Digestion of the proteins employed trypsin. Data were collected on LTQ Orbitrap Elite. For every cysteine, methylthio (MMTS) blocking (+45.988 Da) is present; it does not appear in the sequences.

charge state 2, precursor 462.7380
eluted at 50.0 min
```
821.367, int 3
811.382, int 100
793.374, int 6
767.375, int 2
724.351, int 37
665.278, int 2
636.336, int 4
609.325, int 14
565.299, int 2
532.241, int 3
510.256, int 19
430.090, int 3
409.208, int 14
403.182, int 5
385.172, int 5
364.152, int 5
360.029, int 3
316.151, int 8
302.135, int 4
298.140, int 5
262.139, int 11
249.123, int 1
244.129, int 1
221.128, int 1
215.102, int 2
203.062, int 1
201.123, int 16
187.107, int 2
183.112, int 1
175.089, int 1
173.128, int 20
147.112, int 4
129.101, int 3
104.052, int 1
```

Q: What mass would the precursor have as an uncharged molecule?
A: 923.461 Da [(m/z − 1.00728) × 2].

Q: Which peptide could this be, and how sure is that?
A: ISDVTFDK - near certain

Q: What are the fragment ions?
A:
- y1-H2O, 129.10
- y1, 147.11
- a2, 173.13
- b2-H2O, 183.11
- DV-CO internal, 187.11
- b2, 201.12
- DV internal, 215.10
- TF-CO internal, 221.13
- y2-H2O, 244.13
- TF internal, 249.12
- y2, 262.14
- b3-H2O, 298.14
- SDV internal, 302.14
- b3, 316.15
- TFD internal, 364.15
- SDVT internal, 403.18
- y3, 409.21
- y4, 510.26
- y5, 609.33
- y6, 724.35
- y7-H2O, 793.37
- y7, 811.38

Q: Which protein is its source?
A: Glucose-6-phosphate isomerase (HPBE_LOCUS20202, A0A3P8AVX7), residues 60 to 67.

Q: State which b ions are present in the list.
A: b2 and b3.

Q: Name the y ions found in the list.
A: y1, y2, y3, y4, y5, y6 and y7.

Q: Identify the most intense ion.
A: Assignment for m/z 811.382: y7, i.e. the last 7 residues (SDVTFDK), charge 1+.